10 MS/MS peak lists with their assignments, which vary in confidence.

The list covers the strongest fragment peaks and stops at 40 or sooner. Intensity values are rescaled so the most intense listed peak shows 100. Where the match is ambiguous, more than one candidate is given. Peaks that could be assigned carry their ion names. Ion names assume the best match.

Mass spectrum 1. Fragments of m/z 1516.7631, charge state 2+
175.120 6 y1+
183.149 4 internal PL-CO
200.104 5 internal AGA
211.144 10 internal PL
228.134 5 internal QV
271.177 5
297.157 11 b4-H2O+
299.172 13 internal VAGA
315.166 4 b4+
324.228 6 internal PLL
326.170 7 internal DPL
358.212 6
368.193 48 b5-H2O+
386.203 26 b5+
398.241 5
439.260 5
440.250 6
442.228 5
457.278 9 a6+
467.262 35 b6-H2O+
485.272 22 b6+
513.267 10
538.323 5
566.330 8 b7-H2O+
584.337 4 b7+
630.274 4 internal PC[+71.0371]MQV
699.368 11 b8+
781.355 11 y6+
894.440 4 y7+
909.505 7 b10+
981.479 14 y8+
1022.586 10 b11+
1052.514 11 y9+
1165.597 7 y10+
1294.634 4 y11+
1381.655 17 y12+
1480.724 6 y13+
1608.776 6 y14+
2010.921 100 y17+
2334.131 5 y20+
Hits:
1. SVAGAVVDPLLPC[+71.0371]MQVSELASLNNNTYR, good

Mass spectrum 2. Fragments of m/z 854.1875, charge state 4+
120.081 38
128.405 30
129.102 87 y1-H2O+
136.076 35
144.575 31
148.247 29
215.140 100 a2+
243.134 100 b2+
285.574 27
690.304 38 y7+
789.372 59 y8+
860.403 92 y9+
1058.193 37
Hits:
1. IELGEIEHQLQTHDRVQESVVLAVDQGAGDK, tentative

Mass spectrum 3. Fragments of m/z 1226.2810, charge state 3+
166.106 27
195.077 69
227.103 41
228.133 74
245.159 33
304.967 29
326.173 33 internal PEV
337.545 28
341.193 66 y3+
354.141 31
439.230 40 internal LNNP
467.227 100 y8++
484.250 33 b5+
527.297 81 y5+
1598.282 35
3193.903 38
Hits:
1. AALNNPEVEVVAVNDLTDANM[Oxidation]LAHLLQYDSVHGK, tentative

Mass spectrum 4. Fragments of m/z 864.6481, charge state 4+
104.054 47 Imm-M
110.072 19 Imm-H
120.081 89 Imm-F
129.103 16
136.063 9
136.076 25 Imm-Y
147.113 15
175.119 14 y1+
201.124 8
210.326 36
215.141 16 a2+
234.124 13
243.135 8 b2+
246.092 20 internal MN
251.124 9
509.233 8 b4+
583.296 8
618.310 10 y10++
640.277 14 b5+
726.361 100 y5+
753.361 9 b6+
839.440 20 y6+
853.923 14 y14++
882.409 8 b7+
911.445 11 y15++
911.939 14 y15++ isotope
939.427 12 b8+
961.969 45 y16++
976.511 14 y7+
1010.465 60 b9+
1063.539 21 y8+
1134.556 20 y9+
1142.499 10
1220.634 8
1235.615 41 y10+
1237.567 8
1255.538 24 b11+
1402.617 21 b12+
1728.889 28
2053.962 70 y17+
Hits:
1. ELEHMIEGAMNFMTDEQTITASHLPYQYR, firm

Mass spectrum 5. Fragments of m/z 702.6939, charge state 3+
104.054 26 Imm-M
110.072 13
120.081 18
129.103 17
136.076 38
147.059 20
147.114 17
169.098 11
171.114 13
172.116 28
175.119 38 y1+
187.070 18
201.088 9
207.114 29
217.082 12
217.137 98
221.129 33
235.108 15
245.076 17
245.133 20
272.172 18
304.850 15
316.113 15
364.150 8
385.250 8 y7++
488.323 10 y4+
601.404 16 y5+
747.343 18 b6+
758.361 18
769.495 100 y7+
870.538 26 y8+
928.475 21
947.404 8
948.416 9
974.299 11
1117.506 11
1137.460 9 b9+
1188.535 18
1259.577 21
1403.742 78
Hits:
1. QRM[+15.9949]DSLC[+71.0371]TDVTPAIILSR, good

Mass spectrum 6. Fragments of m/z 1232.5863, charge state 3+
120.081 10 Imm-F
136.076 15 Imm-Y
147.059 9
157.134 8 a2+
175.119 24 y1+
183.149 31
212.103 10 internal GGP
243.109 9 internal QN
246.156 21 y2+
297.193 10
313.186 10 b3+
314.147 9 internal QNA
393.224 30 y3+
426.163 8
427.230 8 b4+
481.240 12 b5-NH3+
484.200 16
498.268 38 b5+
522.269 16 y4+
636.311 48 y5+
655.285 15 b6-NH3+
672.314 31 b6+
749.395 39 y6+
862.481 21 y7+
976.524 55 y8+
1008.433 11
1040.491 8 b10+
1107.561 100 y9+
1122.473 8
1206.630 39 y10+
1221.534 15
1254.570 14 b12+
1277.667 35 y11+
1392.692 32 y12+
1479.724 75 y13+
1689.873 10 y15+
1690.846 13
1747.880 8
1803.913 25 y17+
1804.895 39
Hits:
1. ALQNAC[+71.0371]PDGVDVYFDNVGGPISDAVMNLLNEFAR, good

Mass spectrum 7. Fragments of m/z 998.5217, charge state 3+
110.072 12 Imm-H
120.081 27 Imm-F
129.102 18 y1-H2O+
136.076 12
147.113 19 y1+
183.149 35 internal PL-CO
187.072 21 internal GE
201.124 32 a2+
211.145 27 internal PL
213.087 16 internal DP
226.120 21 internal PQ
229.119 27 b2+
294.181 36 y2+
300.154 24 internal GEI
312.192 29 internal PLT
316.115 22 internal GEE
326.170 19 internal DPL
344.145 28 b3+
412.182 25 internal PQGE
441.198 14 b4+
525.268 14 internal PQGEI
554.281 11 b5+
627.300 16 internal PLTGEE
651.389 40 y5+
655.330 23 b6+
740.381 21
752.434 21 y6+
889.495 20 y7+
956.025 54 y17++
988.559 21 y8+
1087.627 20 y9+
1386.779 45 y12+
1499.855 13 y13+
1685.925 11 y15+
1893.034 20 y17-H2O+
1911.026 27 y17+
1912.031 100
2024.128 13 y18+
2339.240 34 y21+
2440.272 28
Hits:
1. VEDPLTGEELPQGEIGEIVVHTPFLFK, firm

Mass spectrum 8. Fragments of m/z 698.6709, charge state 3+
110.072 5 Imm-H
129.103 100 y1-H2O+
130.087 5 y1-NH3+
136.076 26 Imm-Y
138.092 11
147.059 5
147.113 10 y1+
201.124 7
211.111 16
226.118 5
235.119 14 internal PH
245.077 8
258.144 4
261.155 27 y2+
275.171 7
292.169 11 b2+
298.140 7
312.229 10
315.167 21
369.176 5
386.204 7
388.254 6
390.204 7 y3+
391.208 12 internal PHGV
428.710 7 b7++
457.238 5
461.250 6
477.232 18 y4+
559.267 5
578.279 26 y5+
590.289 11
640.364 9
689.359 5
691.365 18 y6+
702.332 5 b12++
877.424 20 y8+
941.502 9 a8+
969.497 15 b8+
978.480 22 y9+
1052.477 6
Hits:
1. YKPHGVC[+71.0371]LM[+15.9949]TGEITSENK, good

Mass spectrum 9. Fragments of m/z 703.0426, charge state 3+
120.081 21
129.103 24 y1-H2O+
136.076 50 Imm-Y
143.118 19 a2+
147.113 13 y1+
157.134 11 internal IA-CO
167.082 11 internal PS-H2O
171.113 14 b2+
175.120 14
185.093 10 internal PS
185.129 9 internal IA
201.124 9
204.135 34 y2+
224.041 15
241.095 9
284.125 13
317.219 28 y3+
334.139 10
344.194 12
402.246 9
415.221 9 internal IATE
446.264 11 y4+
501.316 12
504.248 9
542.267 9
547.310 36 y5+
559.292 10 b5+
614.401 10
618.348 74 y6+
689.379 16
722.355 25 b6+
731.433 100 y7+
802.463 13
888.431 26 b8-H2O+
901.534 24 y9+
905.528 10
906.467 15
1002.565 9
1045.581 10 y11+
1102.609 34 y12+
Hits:
1. IGITC[+71.0371]YPSVGGSGIIATELGK, good

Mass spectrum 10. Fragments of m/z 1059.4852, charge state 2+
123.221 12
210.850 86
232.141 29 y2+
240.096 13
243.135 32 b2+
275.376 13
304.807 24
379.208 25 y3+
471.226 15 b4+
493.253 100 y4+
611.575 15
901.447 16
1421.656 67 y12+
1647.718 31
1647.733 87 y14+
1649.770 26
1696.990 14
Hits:
1. IENNPEGEEEEELINFGR, good

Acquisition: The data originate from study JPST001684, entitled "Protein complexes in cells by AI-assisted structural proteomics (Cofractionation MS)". The sample derives from Bacillus subtilis subsp. subtilis str. 168. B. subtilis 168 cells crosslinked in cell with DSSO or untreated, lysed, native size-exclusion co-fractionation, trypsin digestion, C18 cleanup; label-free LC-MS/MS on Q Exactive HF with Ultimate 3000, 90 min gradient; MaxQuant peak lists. Digested with trypsin.